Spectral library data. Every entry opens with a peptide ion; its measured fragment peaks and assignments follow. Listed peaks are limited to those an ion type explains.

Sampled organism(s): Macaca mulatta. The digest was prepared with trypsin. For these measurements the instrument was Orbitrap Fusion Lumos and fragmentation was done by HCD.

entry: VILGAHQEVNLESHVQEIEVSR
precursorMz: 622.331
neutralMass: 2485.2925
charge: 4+
x: [185.165, 213.160, 351.216, 361.221, 379.210, 548.794, 592.315, 603.354, 678.345, 715.360, 721.033, 732.396, 758.727, 770.392, 796.432, 819.921, 860.453, 884.453, 884.954, 939.973, 948.491, 959.526, 1183.619]
intensity: [786, 301, 79, 64, 86, 88, 122, 78, 224, 85, 239, 81, 1000, 78, 149, 88, 383, 96, 118, 114, 133, 254, 89]
assignment: ["a2", "b2", "b7-H2O^2+", "y3", "internal-LGAH", "y9^2+", "y10^2+", "y5", "y17^3+", "y6-NH3", "y19^3+", "y6", "y20^3+", "y13^2+", "y21^3+", "y14^2+", "y7", "y15^2+", "y15^2+ isotope", "y16-NH3^2+", "y16^2+", "y8", "y10"]
Estimated probability: 99%

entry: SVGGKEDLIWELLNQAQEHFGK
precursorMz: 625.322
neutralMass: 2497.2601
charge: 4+
x: [159.091, 159.112, 187.107, 204.134, 243.136, 288.133, 316.129, 351.203, 429.214, 488.263, 529.755, 543.283, 586.297, 617.303, 642.838, 673.316, 698.353, 707.365, 745.362, 771.394, 786.399, 791.887, 800.399, 816.400, 881.474, 899.480, 927.438, 944.457, 1041.480, 1058.500, 1171.587, 1284.667]
intensity: [723, 954, 194, 166, 99, 90, 312, 208, 185, 154, 205, 90, 230, 124, 421, 206, 135, 347, 234, 219, 1000, 121, 530, 431, 100, 772, 93, 184, 144, 530, 230, 139]
assignment: ["imm(W)", "a2", "b2", "y2", "internal-EL", "internal-WE-CO", "internal-WE", "y3", "internal-IWE", "y4", "y9^2+", "b10^2+", "y10^2+", "y5", "y11^2+", "b7", "y12-H2O^2+", "y12^2+", "y6", "y20^3+", "b8", "y13-NH3^2+", "y13^2+", "y7", "b9-H2O", "b9", "y8-NH3", "y8", "y9-NH3", "y9", "y10", "y11"]
Estimated probability: 99%

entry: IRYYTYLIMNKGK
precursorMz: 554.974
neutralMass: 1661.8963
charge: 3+
x: [147.112, 199.181, 204.134, 217.136, 227.175, 243.145, 245.131, 332.229, 345.703, 374.184, 402.246, 421.714, 446.271, 577.313, 596.325, 679.359, 690.397, 697.366, 803.482, 832.437, 860.430, 945.522, 973.513, 1086.606]
intensity: [65, 69, 49, 132, 54, 114, 58, 124, 110, 62, 52, 50, 226, 777, 102, 175, 763, 562, 267, 159, 1000, 120, 560, 101]
assignment: ["y1", "internal-LI-CO", "y2", "internal-IM-CO", "internal-LI", "internal-NK", "internal-IM", "y3", "y6^2+", "internal-MNK", "y7^2+", "b6-H2O^2+", "y4", "y5", "b4", "b5-H2O", "y6", "b5", "y7", "a6", "b6", "a7", "b7", "b8"]
Estimated probability: 99%